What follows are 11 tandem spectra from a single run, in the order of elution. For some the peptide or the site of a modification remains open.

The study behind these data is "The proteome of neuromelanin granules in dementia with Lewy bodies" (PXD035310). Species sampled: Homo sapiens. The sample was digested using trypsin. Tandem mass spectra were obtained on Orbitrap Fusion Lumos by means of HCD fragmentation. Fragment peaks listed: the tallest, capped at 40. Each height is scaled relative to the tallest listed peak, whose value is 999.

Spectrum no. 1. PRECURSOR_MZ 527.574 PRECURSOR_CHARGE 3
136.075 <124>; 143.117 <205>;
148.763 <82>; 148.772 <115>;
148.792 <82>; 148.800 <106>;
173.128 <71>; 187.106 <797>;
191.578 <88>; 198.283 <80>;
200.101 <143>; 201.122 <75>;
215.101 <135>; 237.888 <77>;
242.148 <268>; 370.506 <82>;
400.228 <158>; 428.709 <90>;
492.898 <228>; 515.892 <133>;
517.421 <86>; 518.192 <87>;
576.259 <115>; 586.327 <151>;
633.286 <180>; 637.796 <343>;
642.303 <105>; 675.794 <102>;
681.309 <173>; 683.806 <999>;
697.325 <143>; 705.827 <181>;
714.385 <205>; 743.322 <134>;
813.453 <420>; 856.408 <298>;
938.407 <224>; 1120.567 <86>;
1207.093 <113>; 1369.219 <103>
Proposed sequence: DVTNNVH[Carbamidomethyl]YENYR [0.30]; or DVTNNVHYE[Carbamidomethyl]NYR [0.10]; or another sequence or form [0.60]
Positional isomers that this scan does not fully resolve.
Annotation, taking the likeliest candidate:
mz,ion
938.407,y6
576.259,y8++
633.286,y9++
683.806,y10++
215.101,b2
187.106,a2
136.075,imm(Y)

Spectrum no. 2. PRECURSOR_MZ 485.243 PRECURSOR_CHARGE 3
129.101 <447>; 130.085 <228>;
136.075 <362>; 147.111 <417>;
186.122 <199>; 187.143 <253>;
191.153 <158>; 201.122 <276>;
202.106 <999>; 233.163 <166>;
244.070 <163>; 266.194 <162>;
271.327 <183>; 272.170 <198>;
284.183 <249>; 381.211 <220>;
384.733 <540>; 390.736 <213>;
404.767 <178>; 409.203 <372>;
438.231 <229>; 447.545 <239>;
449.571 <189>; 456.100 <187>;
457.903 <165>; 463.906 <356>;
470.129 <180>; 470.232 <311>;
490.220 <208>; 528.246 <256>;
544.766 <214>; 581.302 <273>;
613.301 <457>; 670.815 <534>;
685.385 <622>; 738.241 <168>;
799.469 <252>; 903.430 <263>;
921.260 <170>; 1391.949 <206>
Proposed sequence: LDH[Carbamidomethyl]KFDLM[Oxidation]YAK [0.40]; or LDHK[Carbamidomethyl]FDLM[Oxidation]YAK [0.35]; or another sequence or form [0.25]
Positional isomers that this scan does not fully resolve.
Annotation, taking the likeliest candidate:
mz,ion
147.111,y1
381.211,y3
528.246,y4
903.430,y7
613.301,y9++
409.203,y9+++
670.815,y10++
447.545,y10+++
129.101,y1-H2O
130.085,y1-NH3
581.302,y9-CH4SO++
201.122,a2
463.906,p-CH4SO+++
136.075,imm(Y)

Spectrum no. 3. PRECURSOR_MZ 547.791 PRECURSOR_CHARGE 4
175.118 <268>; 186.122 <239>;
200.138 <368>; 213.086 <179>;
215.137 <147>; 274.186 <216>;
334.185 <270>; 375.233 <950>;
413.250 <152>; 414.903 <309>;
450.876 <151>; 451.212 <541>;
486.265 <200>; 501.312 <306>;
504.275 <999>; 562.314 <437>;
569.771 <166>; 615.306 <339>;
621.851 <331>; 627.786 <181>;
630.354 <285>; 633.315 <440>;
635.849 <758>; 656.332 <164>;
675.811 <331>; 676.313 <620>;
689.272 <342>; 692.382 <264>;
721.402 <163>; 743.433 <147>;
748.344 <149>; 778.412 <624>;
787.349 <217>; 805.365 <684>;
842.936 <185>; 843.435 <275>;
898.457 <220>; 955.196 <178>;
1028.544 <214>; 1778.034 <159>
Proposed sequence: [Carbamidomethyl]-NLKPIKPM[Oxidation]QFLGDEETVR [0.55]; or [Carbamidomethyl]-NLKP[Oxidation]IKPMQFLGDEETVR [0.05]; or [Carbamidomethyl]-NLKPIKP[Oxidation]MQFLGDEETVR [0.05]; or another sequence or form [0.35]
Positional isomers that this scan does not fully resolve.
Annotation, taking the likeliest candidate:
mz,ion
175.118,y1
274.186,y2
375.233,y3
504.275,y4
633.315,y5
748.344,y6
805.365,y7
413.250,b3
562.314,b9++
635.849,b10++
778.412,b13++
842.936,b14++
486.265,y4-H2O
615.306,y5-H2O
787.349,y7-H2O
451.212,y8-NH3++
898.457,b15-H2O++
843.435,b14++ 13C

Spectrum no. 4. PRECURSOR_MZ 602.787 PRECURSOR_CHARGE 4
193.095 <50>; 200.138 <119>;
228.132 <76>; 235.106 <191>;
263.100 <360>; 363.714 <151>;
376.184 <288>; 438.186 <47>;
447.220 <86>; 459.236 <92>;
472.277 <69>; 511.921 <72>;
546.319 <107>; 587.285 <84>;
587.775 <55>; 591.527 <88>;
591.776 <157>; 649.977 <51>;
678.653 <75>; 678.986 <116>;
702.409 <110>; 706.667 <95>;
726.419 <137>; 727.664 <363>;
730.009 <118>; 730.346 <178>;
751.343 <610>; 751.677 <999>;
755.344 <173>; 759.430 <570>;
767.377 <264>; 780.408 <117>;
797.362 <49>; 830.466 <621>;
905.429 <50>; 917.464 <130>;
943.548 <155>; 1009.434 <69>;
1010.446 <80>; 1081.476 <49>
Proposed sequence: [Carbamidomethyl]-VAM[Oxidation]SHFEPNEYIHYDLLEK [0.25]; or VAM[Oxidation]SH[Carbamidomethyl]FEPNEYIHYDLLEK [0.05]; or another sequence or form [0.70]
Positional isomers that this scan does not fully resolve.
Annotation, taking the likeliest candidate:
mz,ion
780.408,y6
917.464,y7
459.236,y7++
767.377,y12++
511.921,y12+++
905.429,y14++
678.653,y16+++
727.664,y17+++
751.343,y18+++
228.132,b2
438.186,b7++
1010.446,b16++
200.138,a2
678.986,y16+++ 13C
751.677,y18+++ 13C

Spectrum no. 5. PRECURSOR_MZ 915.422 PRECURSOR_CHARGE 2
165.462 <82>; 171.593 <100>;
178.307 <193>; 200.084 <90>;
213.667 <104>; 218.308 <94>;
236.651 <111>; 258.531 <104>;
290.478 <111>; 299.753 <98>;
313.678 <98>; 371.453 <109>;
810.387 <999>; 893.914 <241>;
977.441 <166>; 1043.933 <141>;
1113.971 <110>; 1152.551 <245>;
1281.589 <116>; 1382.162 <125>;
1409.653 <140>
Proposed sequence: FSWGAEGQR[Deamidated]PGFGYGGR [0.90]
Annotation:
mz,ion
810.387,y8
1152.551,y11
1281.589,y12
1409.653,y14

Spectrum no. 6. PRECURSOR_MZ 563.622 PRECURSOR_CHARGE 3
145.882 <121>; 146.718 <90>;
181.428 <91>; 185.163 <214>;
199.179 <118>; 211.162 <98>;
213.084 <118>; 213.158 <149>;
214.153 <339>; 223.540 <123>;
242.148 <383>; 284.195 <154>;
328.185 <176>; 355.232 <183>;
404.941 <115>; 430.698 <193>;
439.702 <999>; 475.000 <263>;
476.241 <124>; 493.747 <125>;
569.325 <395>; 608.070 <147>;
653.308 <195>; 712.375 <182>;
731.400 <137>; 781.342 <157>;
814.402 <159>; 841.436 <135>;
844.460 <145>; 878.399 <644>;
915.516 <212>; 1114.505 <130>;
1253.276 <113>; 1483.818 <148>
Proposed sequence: [Carbamidomethyl]-AILVDLEPGTM[Oxidation]DSVR [0.40]; or another sequence or form [0.60]
Annotation:
mz,ion
476.241,y4
781.342,y7
878.399,y8
439.702,y8++
242.148,b2
355.232,b3
569.325,b5
814.402,y8-CH4SO
430.698,y8-H2O++
214.153,a2
185.163,int(LV-CO)
213.158,int(LV)
328.185,int(LVD)

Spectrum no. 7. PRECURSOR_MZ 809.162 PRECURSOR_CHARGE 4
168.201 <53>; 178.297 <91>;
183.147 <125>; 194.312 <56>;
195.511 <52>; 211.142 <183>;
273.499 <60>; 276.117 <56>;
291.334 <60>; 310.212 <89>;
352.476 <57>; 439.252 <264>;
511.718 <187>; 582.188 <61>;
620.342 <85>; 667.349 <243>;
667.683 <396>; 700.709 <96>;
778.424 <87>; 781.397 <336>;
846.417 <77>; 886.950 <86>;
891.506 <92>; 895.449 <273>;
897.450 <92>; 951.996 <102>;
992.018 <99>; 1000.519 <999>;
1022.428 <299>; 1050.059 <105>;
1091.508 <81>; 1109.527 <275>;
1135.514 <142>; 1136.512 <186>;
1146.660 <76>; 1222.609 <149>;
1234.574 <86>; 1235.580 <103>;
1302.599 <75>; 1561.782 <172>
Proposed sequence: YASIC[Carbamidomethyl]QQNGIVPIVEPEILPDGDH[Carbamidomethyl]DLKR [0.20]; or YASIC[Carbamidomethyl]QQNGIVPIVEPEILPDGDHDLK[Carbamidomethyl]R [0.05]; or YASIC[Carbamidomethyl]QQNGIVPIVEPEILPDGD[Carbamidomethyl]HDLKR [0.05]; or YASIC[Carbamidomethyl]QQNGIVPIVEPEILPDGDHD[Carbamidomethyl]LKR [0.05]; or another sequence or form [0.65]
Positional isomers that this scan does not fully resolve.
Annotation, taking the likeliest candidate:
mz,ion
897.450,y7
1109.527,y9
1222.609,y10
1561.782,y13
781.397,y13++
895.449,y15++
951.996,y16++
1000.519,y17++
667.349,y17+++
1050.059,y18++
1022.428,b9
1135.514,b10
1234.574,b11
1091.508,y9-H2O
183.147,int(PI-CO)
211.142,int(PI)
310.212,int(IVP)
439.252,int(PIVE)
667.683,y17+++ 13C
1136.512,b10 13C
1235.580,b11 13C

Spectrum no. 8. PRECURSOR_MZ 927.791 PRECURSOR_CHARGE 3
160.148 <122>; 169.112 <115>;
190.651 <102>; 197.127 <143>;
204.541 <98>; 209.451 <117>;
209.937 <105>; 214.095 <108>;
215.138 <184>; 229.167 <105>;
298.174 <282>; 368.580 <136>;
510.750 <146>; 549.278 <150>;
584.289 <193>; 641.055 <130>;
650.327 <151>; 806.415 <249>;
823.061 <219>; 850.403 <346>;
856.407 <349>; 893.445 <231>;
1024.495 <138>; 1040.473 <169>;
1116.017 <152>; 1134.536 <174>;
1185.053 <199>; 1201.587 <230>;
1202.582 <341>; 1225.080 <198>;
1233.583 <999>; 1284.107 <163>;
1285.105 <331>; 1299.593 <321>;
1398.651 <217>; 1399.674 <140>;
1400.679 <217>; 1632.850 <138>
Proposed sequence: LTTPTYGDLNH[Carbamidomethyl]LVSATM[Oxidation]SGVTTC[Carbamidomethyl]LR [0.55]; or LTTPTYGD[Carbamidomethyl]LNHLVSATM[Oxidation]SGVTTC[Carbamidomethyl]LR [0.15]; or another sequence or form [0.30]
Positional isomers that this scan does not fully resolve.
Annotation, taking the likeliest candidate:
mz,ion
549.278,y4
650.327,y5
806.415,y7
893.445,y8
1040.473,y9
1299.593,y12
1398.651,y13
1024.495,y18++
1134.536,y20++
1185.053,y21++
1233.583,y22++
1284.107,y23++
856.407,y23+++
215.138,b2
1201.587,y22-CH4SO++
1225.080,y22-NH3++
197.127,b2-H2O
298.174,b3-H2O

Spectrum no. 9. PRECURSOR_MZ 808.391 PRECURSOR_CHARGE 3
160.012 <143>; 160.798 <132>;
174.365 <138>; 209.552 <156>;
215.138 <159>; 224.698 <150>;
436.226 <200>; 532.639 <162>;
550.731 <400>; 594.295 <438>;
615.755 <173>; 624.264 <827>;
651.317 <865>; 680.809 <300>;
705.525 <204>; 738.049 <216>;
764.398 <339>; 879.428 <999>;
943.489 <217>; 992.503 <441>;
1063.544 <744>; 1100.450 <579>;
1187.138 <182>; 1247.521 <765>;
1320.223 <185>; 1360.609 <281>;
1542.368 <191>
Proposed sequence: unidentified

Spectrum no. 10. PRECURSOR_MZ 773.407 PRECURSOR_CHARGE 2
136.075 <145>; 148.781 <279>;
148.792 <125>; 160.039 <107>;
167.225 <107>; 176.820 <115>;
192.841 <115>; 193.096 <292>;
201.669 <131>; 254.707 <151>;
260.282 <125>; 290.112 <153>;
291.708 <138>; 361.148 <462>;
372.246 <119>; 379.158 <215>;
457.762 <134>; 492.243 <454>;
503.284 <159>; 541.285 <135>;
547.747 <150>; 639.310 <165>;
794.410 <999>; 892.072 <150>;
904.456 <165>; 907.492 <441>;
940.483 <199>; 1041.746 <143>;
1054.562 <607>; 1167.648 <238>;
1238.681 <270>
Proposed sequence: [Carbamidomethyl]-YSALFLGVAYGATR [0.40]; or another sequence or form [0.60]
Annotation:
mz,ion
794.410,y8
907.492,y9
1054.562,y10
1167.648,y11
1238.681,y12
379.158,b3
492.243,b4
639.310,b5
290.112,b2-H2O
361.148,b3-H2O
193.096,a1
136.075,imm(Y)

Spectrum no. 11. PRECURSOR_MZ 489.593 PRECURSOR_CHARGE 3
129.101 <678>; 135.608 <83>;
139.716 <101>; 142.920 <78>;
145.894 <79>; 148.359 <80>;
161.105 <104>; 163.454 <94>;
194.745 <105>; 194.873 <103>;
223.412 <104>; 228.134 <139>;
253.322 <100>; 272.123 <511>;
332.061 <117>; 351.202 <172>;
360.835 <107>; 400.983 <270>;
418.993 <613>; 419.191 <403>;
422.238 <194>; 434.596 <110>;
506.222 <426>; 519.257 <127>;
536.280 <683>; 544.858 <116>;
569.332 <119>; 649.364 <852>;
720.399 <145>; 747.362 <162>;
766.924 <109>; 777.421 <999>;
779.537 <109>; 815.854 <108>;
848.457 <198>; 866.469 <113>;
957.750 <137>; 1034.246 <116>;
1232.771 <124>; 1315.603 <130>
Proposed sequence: [Carbamidomethyl]-VDFSLAGALNAGFK [0.75]; or another sequence or form [0.25]
Annotation:
mz,ion
351.202,y3
422.238,y4
536.280,y5
649.364,y6
720.399,y7
777.421,y8
848.457,y9
272.123,b2
419.191,b3
506.222,b4
747.362,b7
519.257,y5-NH3
129.101,a1
228.134,int(LN)